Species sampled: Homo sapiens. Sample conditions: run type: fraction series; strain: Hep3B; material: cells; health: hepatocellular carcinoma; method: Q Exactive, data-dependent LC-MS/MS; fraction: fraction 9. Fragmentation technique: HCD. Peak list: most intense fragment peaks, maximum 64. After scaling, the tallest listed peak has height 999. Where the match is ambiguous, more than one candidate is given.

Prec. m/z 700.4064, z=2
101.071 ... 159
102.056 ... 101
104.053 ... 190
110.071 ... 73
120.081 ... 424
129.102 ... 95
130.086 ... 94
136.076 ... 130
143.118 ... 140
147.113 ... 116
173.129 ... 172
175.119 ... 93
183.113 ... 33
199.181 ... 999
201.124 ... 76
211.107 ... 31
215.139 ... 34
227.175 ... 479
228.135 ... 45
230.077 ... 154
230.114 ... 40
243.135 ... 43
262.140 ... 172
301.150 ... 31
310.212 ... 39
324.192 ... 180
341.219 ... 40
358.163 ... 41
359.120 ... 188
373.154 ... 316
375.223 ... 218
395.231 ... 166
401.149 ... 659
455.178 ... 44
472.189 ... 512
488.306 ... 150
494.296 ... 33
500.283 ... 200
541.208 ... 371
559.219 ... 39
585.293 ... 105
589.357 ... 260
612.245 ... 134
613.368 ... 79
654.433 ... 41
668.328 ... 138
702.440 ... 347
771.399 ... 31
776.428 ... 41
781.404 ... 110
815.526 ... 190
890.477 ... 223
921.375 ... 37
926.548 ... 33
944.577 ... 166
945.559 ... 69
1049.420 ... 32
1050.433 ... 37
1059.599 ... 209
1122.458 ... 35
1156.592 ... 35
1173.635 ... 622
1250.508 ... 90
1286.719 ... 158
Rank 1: ILNDEIITILDK (99%)
Calculated mass: 1398.7970 Da
Source protein: Cytoplasmic FMR1-interacting protein 1 (CYFIP1, Q7L576)
Location: 1213-1224
Organism: Homo sapiens
Order not fixed by the main ion series: D4-E5
Fragment assignments: 199.18 a2 | 1173.64 y10 | 227.18 b2 | 702.44 y6 | 589.36 y5 | 375.22 y3 | 1059.60 y9 | 815.53 y7 | 359.12 NDE internal | 324.19 b3-NH3 | 262.14 y2 | 1286.72 y11 | 230.08 ND internal | 488.31 y4 | 147.11 y1 | 585.29 b5 | 102.06 E immonium | 129.10 y1-H2O | 130.09 y1-NH3 | 228.14 LN internal | 243.14 EI internal | 358.16 DEI internal | 341.22 b3 | 215.14 IT internal | 926.55 y8-H2O